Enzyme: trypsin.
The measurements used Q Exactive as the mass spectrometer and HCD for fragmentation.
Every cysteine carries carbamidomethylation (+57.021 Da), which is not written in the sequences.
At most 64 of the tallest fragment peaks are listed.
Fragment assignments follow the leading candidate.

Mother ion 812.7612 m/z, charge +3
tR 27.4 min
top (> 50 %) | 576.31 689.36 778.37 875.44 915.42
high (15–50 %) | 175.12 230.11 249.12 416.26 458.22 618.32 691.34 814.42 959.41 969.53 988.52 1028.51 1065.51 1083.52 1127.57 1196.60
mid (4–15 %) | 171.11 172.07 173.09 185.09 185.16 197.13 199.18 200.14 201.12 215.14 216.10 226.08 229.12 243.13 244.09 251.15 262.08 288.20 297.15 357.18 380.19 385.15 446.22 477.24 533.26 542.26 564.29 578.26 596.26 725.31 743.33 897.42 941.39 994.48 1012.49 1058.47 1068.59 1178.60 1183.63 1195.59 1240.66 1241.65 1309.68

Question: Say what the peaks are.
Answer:
y1 +R 175.12
y4 +SSQ 477.24
y5 +V 576.31
y6 +D 691.34
y7 +S 778.37
y8 +H 915.42
y8(2+) 458.22
y9 +L 1028.51
y10 +V 1127.57
y10(2+) 564.29
y11 +L 1240.66
b9 1012.49
b10 +A 1083.52
b10(2+) 542.26
b11 +L 1196.60
b12 +L 1309.68
y8-H2O 897.42
b9-H2O 994.48
b10-H2O 1065.51
b10-H2O(2+) 533.26
b11-H2O 1178.60
a2 249.12
int VA 171.11
int GN 172.07
int TV 201.12
int NT 216.10
int LH 251.15

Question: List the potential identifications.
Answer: EFGNLHNTVALLVLHSDVSSQR, very high, 99%

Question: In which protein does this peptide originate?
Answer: Ubiquitin carboxyl-terminal hydrolase 24 (USP24, Q9UPU5), residues 2336 to 2357.

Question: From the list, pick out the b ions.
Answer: b9, b10, b11 and b12.

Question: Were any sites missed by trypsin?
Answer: None were missed.